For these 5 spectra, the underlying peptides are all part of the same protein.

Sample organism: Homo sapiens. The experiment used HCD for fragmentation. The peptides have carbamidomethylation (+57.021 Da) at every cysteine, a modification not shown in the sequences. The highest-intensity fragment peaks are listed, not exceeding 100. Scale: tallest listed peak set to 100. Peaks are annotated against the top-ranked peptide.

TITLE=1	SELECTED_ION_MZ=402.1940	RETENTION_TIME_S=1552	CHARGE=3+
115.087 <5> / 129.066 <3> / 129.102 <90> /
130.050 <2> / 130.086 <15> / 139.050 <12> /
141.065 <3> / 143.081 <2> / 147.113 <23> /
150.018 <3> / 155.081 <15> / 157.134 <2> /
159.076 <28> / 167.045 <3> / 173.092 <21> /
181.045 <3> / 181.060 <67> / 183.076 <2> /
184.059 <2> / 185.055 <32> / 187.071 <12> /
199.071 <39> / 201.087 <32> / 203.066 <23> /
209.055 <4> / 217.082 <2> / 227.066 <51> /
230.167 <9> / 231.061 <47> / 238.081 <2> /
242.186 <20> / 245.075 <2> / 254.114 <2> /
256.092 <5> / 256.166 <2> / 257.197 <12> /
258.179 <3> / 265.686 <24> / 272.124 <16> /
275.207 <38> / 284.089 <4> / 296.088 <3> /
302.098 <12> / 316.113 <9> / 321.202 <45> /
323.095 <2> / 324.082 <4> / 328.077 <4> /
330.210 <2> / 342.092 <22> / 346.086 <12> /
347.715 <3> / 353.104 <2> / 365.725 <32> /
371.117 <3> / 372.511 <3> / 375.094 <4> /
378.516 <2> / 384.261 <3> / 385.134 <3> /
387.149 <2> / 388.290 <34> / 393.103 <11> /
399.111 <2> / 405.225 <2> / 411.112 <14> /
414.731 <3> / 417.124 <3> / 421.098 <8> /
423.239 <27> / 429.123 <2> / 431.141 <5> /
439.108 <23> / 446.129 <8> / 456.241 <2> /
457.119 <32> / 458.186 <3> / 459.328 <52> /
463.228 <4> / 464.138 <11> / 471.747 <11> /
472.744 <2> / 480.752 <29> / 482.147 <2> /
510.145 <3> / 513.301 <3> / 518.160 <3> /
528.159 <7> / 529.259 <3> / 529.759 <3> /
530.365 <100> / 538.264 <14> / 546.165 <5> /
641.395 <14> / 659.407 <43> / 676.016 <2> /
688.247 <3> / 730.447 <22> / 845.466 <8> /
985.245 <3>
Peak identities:
m/z 115.087: int AA-CO
m/z 129.102: y1-H2O
m/z 130.086: y1-NH3
m/z 143.081: int AA
m/z 147.113: y1
m/z 159.076: int DA-CO
m/z 173.092: int AE-CO
m/z 183.076: int AE-H2O
m/z 187.071: int DA
m/z 201.087: int AE
m/z 203.066: int DD-CO
m/z 217.082: a2
m/z 227.066: b2-H2O
m/z 230.167: y4(2+)
m/z 231.061: int DD
m/z 242.186: int LK
m/z 245.075: b2
m/z 254.114: int AEA-H2O
m/z 256.166: int AAL
m/z 257.197: y2-H2O
m/z 258.179: y2-NH3
m/z 265.686: y5(2+)
m/z 272.124: int AEA
m/z 275.207: y2
m/z 302.098: int DDA
m/z 316.113: int DAE
m/z 321.202: y6-H2O(2+)
m/z 330.210: y6(2+)
m/z 342.092: b3-H2O
m/z 346.086: int DDD
m/z 365.725: y7(2+)
m/z 384.261: int AALK
m/z 387.149: int DAEA
m/z 388.290: y3
m/z 417.124: int DDDA
m/z 423.239: y8(2+)
m/z 431.141: int DDAE
m/z 457.119: b4-H2O
m/z 459.328: y4
m/z 471.747: y9-H2O(2+)
m/z 480.752: y9(2+)
m/z 528.159: b5-H2O
m/z 529.259: y10-H2O(2+)
m/z 529.759: y10-H2O(2+) iso1
m/z 530.365: y5
m/z 538.264: y10(2+)
m/z 546.165: b5
m/z 641.395: y6-H2O
m/z 659.407: y6
m/z 730.447: y7
m/z 845.466: y8
Rank 1: EDDDAEAALKK
Match confidence: near certain, 99%
Other candidates: none in contention

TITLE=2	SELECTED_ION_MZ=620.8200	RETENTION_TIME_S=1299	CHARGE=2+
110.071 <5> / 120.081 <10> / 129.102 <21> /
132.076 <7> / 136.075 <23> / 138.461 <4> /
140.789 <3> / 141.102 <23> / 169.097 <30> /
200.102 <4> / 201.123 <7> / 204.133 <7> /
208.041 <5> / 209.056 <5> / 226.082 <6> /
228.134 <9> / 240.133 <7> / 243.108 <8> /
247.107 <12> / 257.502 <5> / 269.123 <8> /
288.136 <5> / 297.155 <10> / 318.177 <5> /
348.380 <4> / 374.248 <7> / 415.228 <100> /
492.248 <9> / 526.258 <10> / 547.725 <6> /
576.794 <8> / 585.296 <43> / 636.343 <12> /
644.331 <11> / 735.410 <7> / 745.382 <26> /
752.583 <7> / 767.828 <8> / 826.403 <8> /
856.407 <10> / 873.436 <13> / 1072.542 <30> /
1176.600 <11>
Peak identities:
m/z 129.102: y1-H2O
m/z 141.102: a2
m/z 169.097: b2
m/z 200.102: int AQ
m/z 204.133: y2
m/z 240.133: b3
m/z 269.123: int PGGG
m/z 297.155: int PAQ
m/z 318.177: y4
m/z 415.228: y5
m/z 492.248: y10-H2O(2+)
m/z 526.258: y6-NH3
m/z 576.794: y12-NH3(2+)
m/z 585.296: y12(2+)
m/z 644.331: y7
m/z 745.382: y8
m/z 826.403: b8
m/z 856.407: y9-NH3
m/z 873.436: y9
m/z 1072.542: y11
Rank 1: APAQQTTQPGGGK
Match confidence: near certain, 99%
Other candidates: none in contention

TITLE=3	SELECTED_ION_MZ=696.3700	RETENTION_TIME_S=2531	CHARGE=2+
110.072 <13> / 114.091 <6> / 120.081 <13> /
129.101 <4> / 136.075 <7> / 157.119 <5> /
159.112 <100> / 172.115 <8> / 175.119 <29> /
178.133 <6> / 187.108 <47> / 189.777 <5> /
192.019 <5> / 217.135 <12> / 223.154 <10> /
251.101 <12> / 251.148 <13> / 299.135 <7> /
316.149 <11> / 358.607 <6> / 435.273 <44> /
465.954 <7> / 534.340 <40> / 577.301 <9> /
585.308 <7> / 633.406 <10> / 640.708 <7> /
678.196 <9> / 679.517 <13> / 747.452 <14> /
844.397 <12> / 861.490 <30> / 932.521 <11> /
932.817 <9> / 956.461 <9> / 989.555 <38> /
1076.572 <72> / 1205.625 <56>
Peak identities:
m/z 120.081: immonium F
m/z 159.112: a2
m/z 175.119: y1
m/z 187.108: b2
m/z 316.149: b3
m/z 435.273: y3
m/z 534.340: y4
m/z 633.406: y5
m/z 747.452: y6
m/z 861.490: y7
m/z 932.521: y8
m/z 989.555: y9
m/z 1076.572: y10
m/z 1205.625: y11
Rank 1: SVESGANNVVFIR
Match confidence: near certain, 99%
Other candidates: none in contention

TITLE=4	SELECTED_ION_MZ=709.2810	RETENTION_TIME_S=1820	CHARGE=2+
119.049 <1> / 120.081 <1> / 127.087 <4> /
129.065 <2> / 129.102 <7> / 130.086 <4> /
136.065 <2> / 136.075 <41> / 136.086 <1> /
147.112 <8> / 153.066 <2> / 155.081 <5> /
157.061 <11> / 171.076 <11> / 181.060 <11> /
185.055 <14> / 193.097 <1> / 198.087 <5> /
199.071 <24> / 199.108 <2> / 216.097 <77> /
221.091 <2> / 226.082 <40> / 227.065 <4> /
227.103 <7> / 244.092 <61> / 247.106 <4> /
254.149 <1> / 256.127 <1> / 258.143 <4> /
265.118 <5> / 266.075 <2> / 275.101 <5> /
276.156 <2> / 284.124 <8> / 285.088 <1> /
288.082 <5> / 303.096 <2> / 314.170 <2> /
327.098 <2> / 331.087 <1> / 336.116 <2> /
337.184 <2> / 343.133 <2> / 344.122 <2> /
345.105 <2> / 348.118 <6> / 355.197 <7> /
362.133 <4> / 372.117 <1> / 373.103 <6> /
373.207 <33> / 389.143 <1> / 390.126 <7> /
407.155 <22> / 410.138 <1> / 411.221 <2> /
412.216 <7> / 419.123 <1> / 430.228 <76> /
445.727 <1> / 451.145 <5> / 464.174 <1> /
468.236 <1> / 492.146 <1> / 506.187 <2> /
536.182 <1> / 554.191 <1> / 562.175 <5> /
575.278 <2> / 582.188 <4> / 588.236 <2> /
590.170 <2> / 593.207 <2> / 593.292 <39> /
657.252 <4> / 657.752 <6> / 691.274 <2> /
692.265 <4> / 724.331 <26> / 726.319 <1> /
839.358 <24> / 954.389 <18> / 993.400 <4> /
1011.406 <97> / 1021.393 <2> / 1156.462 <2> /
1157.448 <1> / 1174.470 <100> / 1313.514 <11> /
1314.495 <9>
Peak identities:
m/z 127.087: int GP-CO
m/z 129.102: y1-H2O
m/z 130.086: y1-NH3
m/z 136.075: immonium Y
m/z 147.112: y1
m/z 155.081: int GP
m/z 193.097: int YG-CO
m/z 199.108: int PE-CO
m/z 216.097: a2
m/z 221.091: int YG
m/z 226.082: b2-H2O
m/z 227.065: b2-NH3
m/z 227.103: int PE
m/z 244.092: b2
m/z 258.143: y2-H2O
m/z 276.156: y2
m/z 284.124: int GPE
m/z 288.082: int GDD
m/z 336.116: int YGD
m/z 355.197: y3-H2O
m/z 373.207: y3
m/z 389.143: b3-H2O
m/z 390.126: b3-NH3
m/z 407.155: b3
m/z 410.138: int DMY
m/z 412.216: y4-H2O
m/z 419.123: int GDDM
m/z 430.228: y4
m/z 451.145: int YGDD
m/z 464.174: b4
m/z 562.175: b5-NH3
m/z 575.278: y5-H2O
m/z 593.292: y5
m/z 724.331: y6
m/z 839.358: y7
m/z 954.389: y8
m/z 993.400: y9-H2O
m/z 1011.406: y9
m/z 1156.462: y10-H2O
m/z 1157.448: y10-NH3
m/z 1174.470: y10
Rank 1: NEYGDDMYGPEK
Match confidence: near certain, 99%
Other candidates: none in contention

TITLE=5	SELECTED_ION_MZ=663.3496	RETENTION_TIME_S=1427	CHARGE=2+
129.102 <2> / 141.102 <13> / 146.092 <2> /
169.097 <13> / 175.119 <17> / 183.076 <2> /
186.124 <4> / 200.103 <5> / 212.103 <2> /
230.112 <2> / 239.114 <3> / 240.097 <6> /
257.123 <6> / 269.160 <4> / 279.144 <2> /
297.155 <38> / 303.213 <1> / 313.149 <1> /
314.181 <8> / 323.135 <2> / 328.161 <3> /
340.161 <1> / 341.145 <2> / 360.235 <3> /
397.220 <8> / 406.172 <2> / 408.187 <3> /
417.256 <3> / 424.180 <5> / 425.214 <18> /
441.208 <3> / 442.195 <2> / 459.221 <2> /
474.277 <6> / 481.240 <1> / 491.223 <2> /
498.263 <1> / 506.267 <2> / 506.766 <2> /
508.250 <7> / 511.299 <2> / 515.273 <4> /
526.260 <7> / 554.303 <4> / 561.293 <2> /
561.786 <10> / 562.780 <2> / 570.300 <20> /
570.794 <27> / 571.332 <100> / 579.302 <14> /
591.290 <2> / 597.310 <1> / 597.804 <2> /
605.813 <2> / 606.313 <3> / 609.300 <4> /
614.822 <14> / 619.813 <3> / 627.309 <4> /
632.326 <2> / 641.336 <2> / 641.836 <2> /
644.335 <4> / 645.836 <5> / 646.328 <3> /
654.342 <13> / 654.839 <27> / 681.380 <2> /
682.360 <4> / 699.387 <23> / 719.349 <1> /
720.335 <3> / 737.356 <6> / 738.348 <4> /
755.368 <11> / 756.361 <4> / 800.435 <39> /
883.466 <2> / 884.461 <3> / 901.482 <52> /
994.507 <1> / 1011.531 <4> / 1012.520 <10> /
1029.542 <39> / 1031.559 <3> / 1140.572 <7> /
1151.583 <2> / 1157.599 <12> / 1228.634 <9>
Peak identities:
m/z 141.102: a2
m/z 169.097: b2
m/z 175.119: y1
m/z 186.124: int GK
m/z 200.103: int AQ
m/z 212.103: int PGG
m/z 230.112: int QT
m/z 257.123: int QQ
m/z 269.160: a3
m/z 279.144: b3-H2O
m/z 297.155: b3
m/z 303.213: y2
m/z 328.161: int AQQ
m/z 340.161: int QPGG
m/z 360.235: y3
m/z 397.220: a4
m/z 408.187: b4-NH3
m/z 417.256: y4
m/z 425.214: b4
m/z 459.221: int QQTT
m/z 474.277: y5
m/z 498.263: a5
m/z 506.267: y10-H2O(2+)
m/z 506.766: y10-NH3(2+)
m/z 508.250: b5-H2O
m/z 515.273: y10(2+)
m/z 526.260: b5
m/z 554.303: y6-NH3
m/z 570.300: y11-H2O(2+)
m/z 570.794: y11-NH3(2+)
m/z 571.332: y6
m/z 579.302: y11(2+)
m/z 605.813: y12-H2O(2+)
m/z 606.313: y12-NH3(2+)
m/z 609.300: b6-H2O
m/z 614.822: y12(2+)
m/z 627.309: b6
m/z 654.342: p-H2O(2+)
m/z 654.839: p-NH3(2+)
m/z 682.360: y7-NH3
m/z 699.387: y7
m/z 737.356: b7-H2O
m/z 755.368: b7
m/z 800.435: y8
m/z 883.466: y9-H2O
m/z 884.461: y9-NH3
m/z 901.482: y9
m/z 1011.531: y10-H2O
m/z 1012.520: y10-NH3
m/z 1029.542: y10
m/z 1140.572: y11-NH3
m/z 1151.583: b12
m/z 1157.599: y11
m/z 1228.634: y12
Rank 1: PAQQTTQPGGGKR
Match confidence: near certain, 99%
Other candidates: none in contention

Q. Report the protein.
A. THUMP domain-containing protein 1 (THUMPD1, Q9NXG2).

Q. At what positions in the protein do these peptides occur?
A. APAQQTTQPGGGK (3-15), PAQQTTQPGGGKR (4-16), NEYGDDMYGPEK (66-77), EDDDAEAALKK (91-101), SVESGANNVVFIR (119-131).

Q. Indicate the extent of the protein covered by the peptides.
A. In residues: 50 of 353, or 14%.